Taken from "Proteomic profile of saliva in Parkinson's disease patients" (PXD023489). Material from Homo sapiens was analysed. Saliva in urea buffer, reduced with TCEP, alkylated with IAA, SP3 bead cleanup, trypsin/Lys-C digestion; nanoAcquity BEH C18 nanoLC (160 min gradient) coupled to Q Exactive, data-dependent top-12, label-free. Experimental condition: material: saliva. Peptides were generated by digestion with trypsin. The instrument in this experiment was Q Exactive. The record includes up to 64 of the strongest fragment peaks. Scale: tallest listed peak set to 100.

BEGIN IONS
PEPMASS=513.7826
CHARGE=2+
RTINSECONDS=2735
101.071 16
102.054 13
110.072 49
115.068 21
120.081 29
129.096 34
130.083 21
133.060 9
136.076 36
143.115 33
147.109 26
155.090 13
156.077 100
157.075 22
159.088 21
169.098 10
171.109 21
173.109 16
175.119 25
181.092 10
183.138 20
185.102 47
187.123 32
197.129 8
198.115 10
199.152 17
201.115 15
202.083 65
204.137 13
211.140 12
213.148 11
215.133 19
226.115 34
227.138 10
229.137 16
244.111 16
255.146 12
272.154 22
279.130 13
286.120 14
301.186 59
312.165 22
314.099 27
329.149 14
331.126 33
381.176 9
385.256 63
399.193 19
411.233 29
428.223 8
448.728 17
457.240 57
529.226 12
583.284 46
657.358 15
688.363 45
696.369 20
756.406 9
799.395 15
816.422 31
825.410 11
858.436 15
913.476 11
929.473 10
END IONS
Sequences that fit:
1) LPQSTDPLR [very strong, 99%]
Modifications: none
Calculated monoisotopic mass: 1025.5506 Da
Precursor mass error: +0.1 ppm
Intensity explained: 18%
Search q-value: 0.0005
Protein match: Beta-mannosidase (MANBA, O00462)
Organism: Homo sapiens
Measured neutral mass: 1025.551 Da
Interpreted peaks:
385.256: y(3)
457.240: y(8)++
688.363: y(6)
816.422: y(7)
175.119: y(1)
448.728: y(8)-NH3++
101.071: Imm-Q
799.395: y(7)-NH3
913.476: y(8)